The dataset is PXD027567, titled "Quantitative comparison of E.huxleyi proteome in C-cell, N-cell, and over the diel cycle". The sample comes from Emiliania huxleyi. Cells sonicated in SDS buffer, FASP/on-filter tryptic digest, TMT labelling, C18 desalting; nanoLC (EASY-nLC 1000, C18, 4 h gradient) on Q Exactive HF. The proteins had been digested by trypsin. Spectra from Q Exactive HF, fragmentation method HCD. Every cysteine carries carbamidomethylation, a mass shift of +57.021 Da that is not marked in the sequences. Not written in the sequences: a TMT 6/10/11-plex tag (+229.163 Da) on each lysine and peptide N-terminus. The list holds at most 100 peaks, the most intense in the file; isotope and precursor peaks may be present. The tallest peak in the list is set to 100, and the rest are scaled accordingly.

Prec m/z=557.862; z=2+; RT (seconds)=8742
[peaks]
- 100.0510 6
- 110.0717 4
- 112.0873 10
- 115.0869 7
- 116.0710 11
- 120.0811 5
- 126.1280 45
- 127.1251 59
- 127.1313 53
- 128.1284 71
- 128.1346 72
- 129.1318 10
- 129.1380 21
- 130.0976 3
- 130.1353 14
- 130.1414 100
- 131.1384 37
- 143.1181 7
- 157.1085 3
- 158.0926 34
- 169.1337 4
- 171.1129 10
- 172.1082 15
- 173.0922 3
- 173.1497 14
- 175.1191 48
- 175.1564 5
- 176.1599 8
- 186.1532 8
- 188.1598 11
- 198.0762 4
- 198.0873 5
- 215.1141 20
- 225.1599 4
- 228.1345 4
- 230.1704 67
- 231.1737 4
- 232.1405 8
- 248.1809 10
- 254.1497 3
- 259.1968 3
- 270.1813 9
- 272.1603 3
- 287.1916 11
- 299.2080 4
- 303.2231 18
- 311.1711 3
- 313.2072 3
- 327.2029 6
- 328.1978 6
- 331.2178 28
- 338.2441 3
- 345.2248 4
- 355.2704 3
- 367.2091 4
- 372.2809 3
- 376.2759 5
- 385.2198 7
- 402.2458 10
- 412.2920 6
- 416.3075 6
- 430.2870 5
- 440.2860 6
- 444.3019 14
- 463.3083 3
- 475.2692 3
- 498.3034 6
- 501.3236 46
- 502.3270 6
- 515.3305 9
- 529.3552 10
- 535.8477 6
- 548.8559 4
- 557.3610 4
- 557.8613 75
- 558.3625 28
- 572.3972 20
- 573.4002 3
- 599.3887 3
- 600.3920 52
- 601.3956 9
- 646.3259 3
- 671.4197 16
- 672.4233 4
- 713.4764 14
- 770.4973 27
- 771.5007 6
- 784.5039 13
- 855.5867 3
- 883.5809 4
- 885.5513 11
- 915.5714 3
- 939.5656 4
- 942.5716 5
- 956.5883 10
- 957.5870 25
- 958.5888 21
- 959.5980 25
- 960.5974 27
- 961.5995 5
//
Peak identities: 175.12 [y1+ +R] | 232.14 [y2+ +G] | 345.22 [y3+ +L] | 402.25 [y4+ +G] | 515.33 [y5+ +L] | 671.42 [y7+ +GV] | 784.50 [y8+ +L] | 331.22 [b1+ +T] | 444.30 [b2+ +L] | 501.32 [b3+ +G] | 600.39 [b4+ +V] | 713.48 [b5+ +L] | 770.50 [b6+ +G] | 883.58 [b7+ +L] | 157.11 [y1-H2O+] | 158.09 [y1-NH3+] | 215.11 [y2-NH3+] | 328.20 [y3-NH3+] | 385.22 [y4-NH3+] | 498.30 [y5-NH3+] | 303.22 [a1+] | 416.31 [a2+] | 572.40 [a4+] | 855.59 [a7+] | 548.86 [precursor-H2O++] | 557.86 [precursor++] | 143.12 [LG-CO internal] | 171.11 [LG internal] | 228.13 [GLG internal] | 270.18 [LGV internal] | 327.20 [GVLG internal] | 112.09 [Imm-R-NH3] | 230.17 [intact tag] | 126.13 [tag reporter] | 127.13 [tag reporter] | 127.13 [tag reporter] | 128.13 [tag reporter] | 128.13 [tag reporter] | 129.13 [tag reporter] | 129.14 [tag reporter] | 130.14 [tag reporter] | 130.14 [tag reporter] | 131.14 [tag reporter] | 231.17 [intact tag isotope] | 502.33 [b3+ isotope] | 558.36 [precursor++ isotope] | 573.40 [a4+ isotope] | 601.40 [b4+ isotope] | 672.42 [y7+ isotope] | 771.50 [b6+ isotope]
Ranked matches: {"TLGVLGLGR": 0.99}
Mods: only the fixed ones
Molecular formula: C47[13C]4H92N13[15N]O13
Monoisotopic mass: 1113.7073 Da
Matched intensity: 76%
Precursor neutral mass: 1113.709 Da
Order taken from the database: none